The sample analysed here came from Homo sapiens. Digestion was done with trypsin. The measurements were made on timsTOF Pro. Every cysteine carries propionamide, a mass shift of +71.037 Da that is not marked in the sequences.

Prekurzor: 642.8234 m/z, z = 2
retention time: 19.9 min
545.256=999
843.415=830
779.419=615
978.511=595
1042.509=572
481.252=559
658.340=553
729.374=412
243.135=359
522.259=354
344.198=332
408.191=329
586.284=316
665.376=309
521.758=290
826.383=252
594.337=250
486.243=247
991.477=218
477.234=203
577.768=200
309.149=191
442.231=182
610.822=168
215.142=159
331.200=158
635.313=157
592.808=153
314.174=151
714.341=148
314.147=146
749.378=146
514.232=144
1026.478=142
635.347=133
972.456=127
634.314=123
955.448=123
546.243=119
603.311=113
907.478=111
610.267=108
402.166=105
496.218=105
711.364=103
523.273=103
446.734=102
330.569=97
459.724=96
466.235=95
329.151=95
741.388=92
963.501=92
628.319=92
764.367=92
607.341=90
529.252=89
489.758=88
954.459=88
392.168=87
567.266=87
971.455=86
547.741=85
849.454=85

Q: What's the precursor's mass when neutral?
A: The expression (m/z − 1.00728) × 2 evaluates to 1283.632 Da.

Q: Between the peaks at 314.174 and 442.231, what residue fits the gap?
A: That is a gap of 128.057, so it matches glutamine (Q) (residue mass 128.059).

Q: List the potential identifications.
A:
- LEAQNALHNM[Oxidation]K, 99%

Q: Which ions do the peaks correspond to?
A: 215.14 a2; 243.14 b2; 314.15 internal-AQN; 314.17 b3; 408.19 y3; 442.23 b4; 481.25 y4-CH4SO; 486.24 y8++; 489.76 y9-CH4SO++; 521.76 y9++; 522.26 y9++ isotope; 545.26 y4; 577.77 y10-NH3++; 586.28 y10++; 594.34 y5-CH4SO; 610.82 precursor-CH4SO++; 634.31 precursor-NH3++; 658.34 y5; 665.38 y6-CH4SO; 729.37 y6; 779.42 y7-CH4SO; 826.38 y7-NH3; 843.42 y7; 907.48 y8-CH4SO; 954.46 y8-NH3; 963.50 a9; 971.46 y8; 978.51 y9-CH4SO; 991.48 b9; 1042.51 y9